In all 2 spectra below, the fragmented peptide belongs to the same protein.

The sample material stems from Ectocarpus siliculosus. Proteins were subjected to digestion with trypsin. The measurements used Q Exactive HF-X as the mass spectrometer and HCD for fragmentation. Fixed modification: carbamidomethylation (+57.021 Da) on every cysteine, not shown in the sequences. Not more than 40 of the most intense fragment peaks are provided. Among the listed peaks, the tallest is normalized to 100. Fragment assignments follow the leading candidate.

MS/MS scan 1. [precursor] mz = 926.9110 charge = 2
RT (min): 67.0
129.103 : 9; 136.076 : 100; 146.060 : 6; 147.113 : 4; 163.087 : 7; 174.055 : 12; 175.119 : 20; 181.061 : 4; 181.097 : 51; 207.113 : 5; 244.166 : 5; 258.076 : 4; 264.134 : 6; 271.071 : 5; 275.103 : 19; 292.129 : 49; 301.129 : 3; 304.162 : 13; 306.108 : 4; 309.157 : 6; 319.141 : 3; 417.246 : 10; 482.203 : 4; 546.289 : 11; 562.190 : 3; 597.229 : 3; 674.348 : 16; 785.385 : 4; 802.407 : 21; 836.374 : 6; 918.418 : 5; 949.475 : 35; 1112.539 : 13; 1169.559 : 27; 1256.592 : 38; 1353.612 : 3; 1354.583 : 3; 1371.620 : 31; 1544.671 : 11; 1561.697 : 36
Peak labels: {"y(1) +R": 175.119, "y(2) +E": 304.162, "y(3) +I": 417.246, "y(4) +E": 546.289, "y(5) +Q": 674.348, "y(6) +Q": 802.407, "y(7) +F": 949.475, "y(8) +Y": 1112.539, "y(9) +G": 1169.559, "y(10) +S": 1256.592, "y(11) +D": 1371.620, "y(12) +W(kyn)": 1561.697, "b(2) +YQ": 292.129, "b(3) +W(kyn)": 482.203, "b(4) +D": 597.229, "y(6)-NH3": 785.385, "y(11)-H2O": 1353.612, "y(11)-NH3": 1354.583, "y(12)-NH3": 1544.671, "y(13)-H2O 2+": 836.374, "b(2)-NH3": 275.103, "a(2)": 264.134, "int. W(kyn)D": 306.108, "int. QW(kyn)": 319.141, "Y immonium": 136.076}
Hits:
1) YQW(kyn)DSGYFQQEIER (prob. 0.90)

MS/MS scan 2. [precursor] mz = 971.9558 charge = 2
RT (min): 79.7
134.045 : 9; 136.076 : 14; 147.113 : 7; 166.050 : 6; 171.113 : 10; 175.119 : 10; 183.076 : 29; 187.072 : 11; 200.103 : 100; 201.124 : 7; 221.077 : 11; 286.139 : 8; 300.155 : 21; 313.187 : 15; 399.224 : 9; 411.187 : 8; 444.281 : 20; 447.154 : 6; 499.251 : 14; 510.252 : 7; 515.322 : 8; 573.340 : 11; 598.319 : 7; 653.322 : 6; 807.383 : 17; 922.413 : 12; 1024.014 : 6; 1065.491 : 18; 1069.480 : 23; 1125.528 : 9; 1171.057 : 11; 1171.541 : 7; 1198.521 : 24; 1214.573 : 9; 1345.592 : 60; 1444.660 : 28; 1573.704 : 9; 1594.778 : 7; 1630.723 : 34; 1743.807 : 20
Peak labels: {"y(1) +D": 134.045, "y(2) +S": 221.077, "y(7)": 807.383, "y(8) +D": 922.413, "y(9) +F": 1069.480, "y(10) +E": 1198.521, "y(11) +F": 1345.592, "y(12) +V": 1444.660, "y(13) +E": 1573.704, "y(14) +G": 1630.723, "y(15) +L": 1743.807, "b(2) +AQ": 200.103, "b(3) +L": 313.187, "b(5) +GE": 499.251, "b(6) +V": 598.319, "b(2)-NH3": 183.076, "int. LG": 171.113, "int. GE": 187.072, "int. SL": 201.124, "int. GEV": 286.139, "int. LGE": 300.155, "int. LGEV": 399.224}
Hits:
1) AQLGEVFEFDRTSLESD (prob. 0.99)

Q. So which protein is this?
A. Photosystem II CP47 reaction center protein (psbB, D1J718).

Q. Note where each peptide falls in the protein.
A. YQWDSGYFQQEIER (274-287), AQLGEVFEFDRTSLESD (425-441).

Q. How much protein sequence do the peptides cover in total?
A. 31 of 510 residues (6%).